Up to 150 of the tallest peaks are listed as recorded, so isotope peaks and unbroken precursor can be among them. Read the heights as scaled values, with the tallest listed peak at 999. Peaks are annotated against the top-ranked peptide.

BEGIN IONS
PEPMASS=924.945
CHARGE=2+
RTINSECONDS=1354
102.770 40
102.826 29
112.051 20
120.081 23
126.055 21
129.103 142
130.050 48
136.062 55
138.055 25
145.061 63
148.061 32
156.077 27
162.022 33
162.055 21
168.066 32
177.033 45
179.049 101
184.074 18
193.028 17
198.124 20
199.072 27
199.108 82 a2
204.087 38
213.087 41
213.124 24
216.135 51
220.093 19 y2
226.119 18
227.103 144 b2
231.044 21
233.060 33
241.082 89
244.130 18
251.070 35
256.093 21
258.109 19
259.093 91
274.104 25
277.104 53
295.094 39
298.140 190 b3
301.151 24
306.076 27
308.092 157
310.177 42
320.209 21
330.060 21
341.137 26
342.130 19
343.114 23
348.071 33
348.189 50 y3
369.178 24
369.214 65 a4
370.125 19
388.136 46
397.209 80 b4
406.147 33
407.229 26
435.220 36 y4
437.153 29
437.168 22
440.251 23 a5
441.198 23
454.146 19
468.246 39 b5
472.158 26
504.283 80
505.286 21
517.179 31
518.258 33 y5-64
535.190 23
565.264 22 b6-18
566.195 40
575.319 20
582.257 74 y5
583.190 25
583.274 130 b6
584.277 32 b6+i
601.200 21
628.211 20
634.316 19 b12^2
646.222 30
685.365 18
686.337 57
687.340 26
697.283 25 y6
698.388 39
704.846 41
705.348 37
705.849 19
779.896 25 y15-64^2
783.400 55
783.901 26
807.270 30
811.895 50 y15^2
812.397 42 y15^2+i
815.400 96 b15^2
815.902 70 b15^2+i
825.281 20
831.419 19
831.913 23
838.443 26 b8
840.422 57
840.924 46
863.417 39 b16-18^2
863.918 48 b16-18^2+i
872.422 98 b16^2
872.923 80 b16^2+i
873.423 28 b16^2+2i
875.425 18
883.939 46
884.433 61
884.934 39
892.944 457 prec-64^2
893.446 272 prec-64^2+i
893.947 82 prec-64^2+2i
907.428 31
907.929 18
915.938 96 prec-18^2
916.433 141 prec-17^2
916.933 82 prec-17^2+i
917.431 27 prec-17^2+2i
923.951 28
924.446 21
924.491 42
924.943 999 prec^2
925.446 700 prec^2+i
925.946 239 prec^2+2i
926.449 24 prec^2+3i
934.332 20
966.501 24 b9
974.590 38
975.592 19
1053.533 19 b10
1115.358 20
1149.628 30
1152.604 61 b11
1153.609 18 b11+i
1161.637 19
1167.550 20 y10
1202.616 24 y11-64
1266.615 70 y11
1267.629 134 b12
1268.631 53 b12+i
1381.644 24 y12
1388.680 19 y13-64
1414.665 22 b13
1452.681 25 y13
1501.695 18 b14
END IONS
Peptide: PEAVADVRQSVDM[Oxidation]SKNS
Confidence in the match: 0.99
Formula: C74H125N23O30S
Intensity explained: 61%
Precursor neutral mass: 1847.875 Da

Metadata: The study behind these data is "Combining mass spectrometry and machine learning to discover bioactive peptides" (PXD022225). The sample material stems from Mus musculus. Peptidome map of seven metabolically active mouse tissues (liver, muscle, ileum, brain, pancreas, epididymal and subcutaneous fat) from four diabetes-research mouse groups: leptin receptor-deficient db/db versus db/+ on C57BL/KS, and C57BL/6J on low-fat versus high-fat diet, with 12 animals per group. The data were used to train a machine learning model that ranks candidate bioactive peptides, some of which were then tested for function. Heat-stabilized tissue extracted with 0.5% acetic acid or 6 M urea, 10 kDa MWCO filtration, C8 StageTips, no reduction/alkylation; nano-LC C18 160 min gradient on Q Exactive/QE HF, top6 HCD DDA. Sample details: material: liver; strain: C57BL/KS; genotype: Lepr db/+; health: lean control; time: age 15 weeks. Protease treatment was omitted before the peptides were measured. Fragmentation type: HCD.